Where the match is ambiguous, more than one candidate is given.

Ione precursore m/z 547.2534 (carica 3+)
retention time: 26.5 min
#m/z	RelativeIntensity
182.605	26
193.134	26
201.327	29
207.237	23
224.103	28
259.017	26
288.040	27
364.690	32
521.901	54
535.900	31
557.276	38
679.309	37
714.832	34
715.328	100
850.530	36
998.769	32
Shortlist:
1. NPADENRDYRFDK (strong)
PTMs: none
Error: -0.2 ppm
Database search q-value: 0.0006
Organism: Chlorobaculum tepidum
Residues the ladder does not order: N1-P2, D4-E5, N6-D8, Y9-K13
Peak assignments: 364.690 (y5++), 557.276 (y8++), 679.309 (y10++), 714.832 (y11++)

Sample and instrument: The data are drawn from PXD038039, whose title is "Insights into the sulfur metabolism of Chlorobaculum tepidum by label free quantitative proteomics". The sample was sourced from Chlorobaculum tepidum TLS. Recorded for this sample: material: extracellular sulfur globules; time: 20 hours post incubation. The peptides come from proteins digested with trypsin. Fragment ions were generated by HCD.